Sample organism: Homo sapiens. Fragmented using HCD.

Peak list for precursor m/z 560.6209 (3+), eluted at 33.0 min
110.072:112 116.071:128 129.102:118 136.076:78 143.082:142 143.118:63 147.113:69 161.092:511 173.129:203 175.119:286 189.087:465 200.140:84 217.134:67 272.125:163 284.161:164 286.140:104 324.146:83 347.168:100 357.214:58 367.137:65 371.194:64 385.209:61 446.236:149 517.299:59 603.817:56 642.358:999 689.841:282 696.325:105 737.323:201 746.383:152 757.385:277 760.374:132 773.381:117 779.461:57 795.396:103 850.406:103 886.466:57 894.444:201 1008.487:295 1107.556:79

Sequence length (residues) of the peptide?
A total of 16 residues.

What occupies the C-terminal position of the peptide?
That is arginine (R).

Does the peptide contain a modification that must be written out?
No modification to report.

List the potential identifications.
{"TSIGDVVNHDPVVGDR": "99%"}

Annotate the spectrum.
{"immonium H": 110.07, "a2": 161.09, "y1": 175.12, "b2": 189.09, "int(GDV)": 272.13, "b3-H2O": 284.16, "int(IGD)": 286.14, "y3": 347.17, "int(NHD)": 367.14, "int(GDVV)": 371.19, "int(IGDV)": 385.21, "y4": 446.24, "y11^2+": 603.82, "y6": 642.36, "y13^2+": 689.84, "y14^2+": 746.38, "y7": 757.39, "y8": 894.44, "y9": 1008.49, "y10": 1107.56}

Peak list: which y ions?
y1, y3, y4, y6, y7, y8, y9, y10, y11, y13 and y14.

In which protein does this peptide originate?
Glycogen phosphorylase, brain form (PYGB, P11216), residues 625 to 640.